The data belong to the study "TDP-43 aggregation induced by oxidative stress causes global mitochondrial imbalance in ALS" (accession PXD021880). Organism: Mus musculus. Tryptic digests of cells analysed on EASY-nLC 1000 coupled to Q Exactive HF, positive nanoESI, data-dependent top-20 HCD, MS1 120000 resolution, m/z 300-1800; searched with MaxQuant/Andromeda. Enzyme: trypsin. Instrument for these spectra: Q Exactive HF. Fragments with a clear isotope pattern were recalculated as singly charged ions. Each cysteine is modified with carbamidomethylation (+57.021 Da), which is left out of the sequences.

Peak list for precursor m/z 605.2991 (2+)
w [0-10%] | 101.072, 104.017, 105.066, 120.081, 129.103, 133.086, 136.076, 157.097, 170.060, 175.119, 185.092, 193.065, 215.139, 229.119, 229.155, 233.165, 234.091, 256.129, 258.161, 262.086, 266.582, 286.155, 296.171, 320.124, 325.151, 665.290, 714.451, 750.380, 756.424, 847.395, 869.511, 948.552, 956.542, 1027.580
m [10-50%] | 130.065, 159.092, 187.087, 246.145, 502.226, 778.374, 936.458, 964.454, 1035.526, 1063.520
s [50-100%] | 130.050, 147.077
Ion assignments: {"101.072": "imm(Q)", "130.050": "y1-NH3+", "136.076": "imm(Y)", "147.077": "y1+", "159.092": "imm(W)", "229.119": "y2-NH3+", "246.145": "y2+", "286.155": "b2+", "502.226": "b4+", "665.290": "b5+", "750.380": "a6+", "778.374": "b6+", "936.458": "a7+", "964.454": "b7+", "1035.526": "a8+", "1063.520": "b8+"}
Proposed peptide: ERTDYLWVQ
How sure: high
Modified residues: none
Elemental formula: C55H80N14O17
Calculated monoisotopic mass: 1208.5826 Da
Intensity explained: 78%
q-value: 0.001
Observed mass: 1208.584 Da
Cleavage: one end was not made by the enzyme
Order not shown by the fragments: E1-R2, T3-D4